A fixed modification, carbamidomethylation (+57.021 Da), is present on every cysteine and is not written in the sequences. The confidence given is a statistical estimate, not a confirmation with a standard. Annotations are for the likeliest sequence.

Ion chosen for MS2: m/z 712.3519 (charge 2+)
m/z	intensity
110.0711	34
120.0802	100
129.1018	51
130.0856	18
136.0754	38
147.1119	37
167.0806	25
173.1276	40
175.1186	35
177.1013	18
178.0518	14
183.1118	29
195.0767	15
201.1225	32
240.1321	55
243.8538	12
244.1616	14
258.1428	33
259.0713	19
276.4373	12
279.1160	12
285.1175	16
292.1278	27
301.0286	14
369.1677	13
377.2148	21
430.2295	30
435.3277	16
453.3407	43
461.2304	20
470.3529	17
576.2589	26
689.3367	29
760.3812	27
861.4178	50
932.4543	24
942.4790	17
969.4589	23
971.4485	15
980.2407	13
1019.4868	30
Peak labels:
147.1119	y1 +K
461.2304	y4 +NAE
576.2589	y5 +D
689.3367	y6 +L
760.3812	y7 +A
861.4178	y8 +T
932.4543	y9 +A
1019.4868	y10 +S
201.1225	b2 +LS
258.1428	b3 +G
129.1018	y1-H2O
130.0856	y1-NH3
183.1118	b2-H2O
240.1321	b3-H2O
173.1276	a2
292.1278	internal SGF
120.0802	immonium F
Top hit: LSGFSATALDNAEK
Probability correct: 0.99
Modifications: none
Molecular formula: C61H98N16O23
Theoretical neutral mass: 1422.6991 Da
Precursor error: -6.9 ppm
Bonds covered: 10 of 13
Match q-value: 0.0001
From protein: RNA polymerase sigma factor (rpoD, A0A0K2G796)
Residues: 143-156
Protein's organism: Nitrospira moscoviensis
Measured neutral mass: 1422.689 Da

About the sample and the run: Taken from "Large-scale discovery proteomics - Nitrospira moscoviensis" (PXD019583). Sample: Nitrospira moscoviensis. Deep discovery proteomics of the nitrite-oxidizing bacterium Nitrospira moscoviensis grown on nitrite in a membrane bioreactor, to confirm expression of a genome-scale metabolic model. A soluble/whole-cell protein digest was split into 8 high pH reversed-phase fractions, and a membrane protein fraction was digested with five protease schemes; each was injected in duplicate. Experimental condition: run type: fraction series; strain: M-1; genome: NZ_CP011801.1; material: cells; medium: NOB mineral salts medium with nitrite; setting: membrane bioreactor, steady state; extract: soluble protein fraction, high pH reversed-phase fractionated; fraction: high pH fraction 4. Peptides were generated by digestion with trypsin. The instrument used was Q Exactive.